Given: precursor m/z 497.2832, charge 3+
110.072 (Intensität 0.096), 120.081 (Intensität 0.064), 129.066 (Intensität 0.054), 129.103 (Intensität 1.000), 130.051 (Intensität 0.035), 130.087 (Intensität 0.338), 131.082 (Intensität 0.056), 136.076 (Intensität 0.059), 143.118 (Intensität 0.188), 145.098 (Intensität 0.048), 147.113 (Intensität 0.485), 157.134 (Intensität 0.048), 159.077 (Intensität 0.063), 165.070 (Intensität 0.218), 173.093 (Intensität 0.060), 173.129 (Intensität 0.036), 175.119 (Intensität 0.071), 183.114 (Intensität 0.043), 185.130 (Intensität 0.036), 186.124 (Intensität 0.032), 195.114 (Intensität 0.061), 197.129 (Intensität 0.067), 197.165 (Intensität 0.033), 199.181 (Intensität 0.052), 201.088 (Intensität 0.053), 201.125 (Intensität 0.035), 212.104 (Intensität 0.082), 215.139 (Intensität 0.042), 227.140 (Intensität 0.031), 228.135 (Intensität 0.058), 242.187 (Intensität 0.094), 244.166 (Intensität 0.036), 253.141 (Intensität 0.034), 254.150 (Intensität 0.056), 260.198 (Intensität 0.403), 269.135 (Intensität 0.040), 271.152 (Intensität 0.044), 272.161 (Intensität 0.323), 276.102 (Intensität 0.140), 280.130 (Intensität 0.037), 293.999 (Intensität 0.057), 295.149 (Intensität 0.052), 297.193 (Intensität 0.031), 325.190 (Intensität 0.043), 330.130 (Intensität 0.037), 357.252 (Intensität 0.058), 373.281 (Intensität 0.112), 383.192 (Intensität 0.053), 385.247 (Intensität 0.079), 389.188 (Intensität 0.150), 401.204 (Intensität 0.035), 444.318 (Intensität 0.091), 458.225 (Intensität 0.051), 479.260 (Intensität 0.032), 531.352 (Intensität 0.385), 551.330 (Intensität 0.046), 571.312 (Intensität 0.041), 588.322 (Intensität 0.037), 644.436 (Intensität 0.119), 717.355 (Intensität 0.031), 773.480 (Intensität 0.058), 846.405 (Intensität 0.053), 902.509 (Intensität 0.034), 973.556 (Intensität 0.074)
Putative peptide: M[Oxidation]QIKAEEISAIIK
Certainty: 99%
PTMs: oxidation on M1 | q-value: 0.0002 | From protein: ATP synthase subunit alpha (atpA, A0A0K2G725) | Protein positions: 1-13 | Neutral mass: 1488.828 Da
Identified fragments:
ion	m/z
y1-H2O	129.103
y1-NH3	130.087
y1	147.113
b2-CH4SO	212.104
y2-H2O	242.187
internal-ISA-H2O	254.150
y2	260.198
internal-ISA	272.161
b2	276.102
b3-CH4SO	325.190
internal-AEE	330.130
y3	373.281
internal-ISAI	385.247
b3	389.188
internal-EISA	401.204
y4	444.318
internal-KAEE	458.225
y5	531.352
y10^2	551.330
b5	588.322
y6	644.436
b6	717.355
y7	773.480
b7	846.405
y9	973.556

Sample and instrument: Species of origin: Nitrospira moscoviensis. Sample details: strain: M-1; genome: NZ_CP011801.1; material: cells; medium: NOB mineral salts medium with nitrite; setting: membrane bioreactor, steady state; extract: membrane protein fraction (DDM solubilised). The proteins were cleaved with trypsin. MS used: Q Exactive.